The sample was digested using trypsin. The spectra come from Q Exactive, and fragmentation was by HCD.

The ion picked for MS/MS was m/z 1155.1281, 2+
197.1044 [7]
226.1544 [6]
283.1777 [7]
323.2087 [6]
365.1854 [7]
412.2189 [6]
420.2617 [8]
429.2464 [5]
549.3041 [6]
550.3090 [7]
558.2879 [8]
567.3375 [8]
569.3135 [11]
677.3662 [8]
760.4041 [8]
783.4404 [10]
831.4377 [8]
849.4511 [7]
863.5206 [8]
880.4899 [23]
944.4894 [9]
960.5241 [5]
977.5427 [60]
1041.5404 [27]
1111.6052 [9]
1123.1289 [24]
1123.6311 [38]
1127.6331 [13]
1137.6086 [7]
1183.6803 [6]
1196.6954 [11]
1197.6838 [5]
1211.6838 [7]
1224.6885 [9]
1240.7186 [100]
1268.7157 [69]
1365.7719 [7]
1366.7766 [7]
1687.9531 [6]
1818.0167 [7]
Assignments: [(1240.7186, "a11"), (1268.7157, "b11"), (977.5427, "y9-CH4SO"), (1123.6311, "precursor-CH4SO++ isotope"), (1041.5404, "y9"), (1123.1289, "precursor-CH4SO++"), (880.4899, "y8-CH4SO"), (569.3135, "b10-H2O++"), (783.4404, "y7-CH4SO"), (944.4894, "y8"), (420.2617, "int. PPPK"), (677.3662, "int. PPPKEQ"), (558.2879, "y5-CH4SO"), (567.3375, "b5"), (550.3090, "b5-NH3"), (365.1854, "y3"), (197.1044, "b2-NH3"), (1137.6086, "b10-H2O"), (1366.7766, "b12 isotope"), (1365.7719, "b12"), (323.2087, "int. PPK"), (1687.9531, "b15"), (549.3041, "int. PPPKE"), (429.2464, "y4-CH4SO")]
ID: GRPK(cam)APQVYTIPPPKEQM(ox)AK (unlikely, 35%); or another sequence or form (likely, 65%)
Measured neutral mass: 2308.242 Da